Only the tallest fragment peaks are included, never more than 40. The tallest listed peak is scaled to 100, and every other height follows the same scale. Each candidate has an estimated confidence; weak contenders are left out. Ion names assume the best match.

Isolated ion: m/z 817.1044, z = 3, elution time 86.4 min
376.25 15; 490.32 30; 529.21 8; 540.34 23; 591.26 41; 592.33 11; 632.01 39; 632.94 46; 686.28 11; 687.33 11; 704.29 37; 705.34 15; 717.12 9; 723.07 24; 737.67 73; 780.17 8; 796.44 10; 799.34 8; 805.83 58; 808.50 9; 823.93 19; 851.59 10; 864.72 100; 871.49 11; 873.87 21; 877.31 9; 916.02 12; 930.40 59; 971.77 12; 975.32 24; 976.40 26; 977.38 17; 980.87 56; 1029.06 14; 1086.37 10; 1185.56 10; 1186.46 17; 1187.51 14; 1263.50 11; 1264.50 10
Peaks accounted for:
m/z 376.25: y1 +K(+229.16)
m/z 490.32: y2 +N
m/z 591.26: y3 +T
m/z 704.29: y4 +L
m/z 529.21: b3 +(+229.16)-EGL
m/z 1086.37: b9
m/z 723.07: b12^2 +EQT
m/z 780.17: b13^2 +D
m/z 823.93: b14^2 +S
m/z 873.87: b15^2 +V
m/z 930.40: b16^2 +L
m/z 980.87: b17^2 +T
m/z 687.33: y4-NH3
m/z 851.59: y13-H2O^2
m/z 864.72: b15-H2O^2
m/z 592.33: y3 M+1
m/z 705.34: y4 M+1
First choice: (+229.16)-EGLSGGGWLEQTDSVLTNK(+229.16)
Match probability: 0.90
PTMs: a TMT 6/10/11-plex tag on the N-terminus and a TMT 6/10/11-plex tag on K19; Formula: C101[13C]8H175N25[15N]2O36; Precursor mass error: +0.5 ppm; Explained intensity: 50%; Bonds covered: 9 of 18; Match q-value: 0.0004; Protein: WD repeat and FYVE domain-containing protein 3 (Wdfy3, Q6VNB8); Position in protein: 1706-1724; Protein's organism: Mus musculus; Neutral mass: 2448.291 Da; Order not shown by the fragments: E1-L3, S4-L9, E10-T12

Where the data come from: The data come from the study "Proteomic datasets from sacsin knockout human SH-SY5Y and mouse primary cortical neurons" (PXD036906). Organism(s): Mus musculus. Peptides were produced with trypsin as the protease. The data were collected using CID fragmentation. Low-resolution MS/MS; allow 0.5 m/z on fragment masses.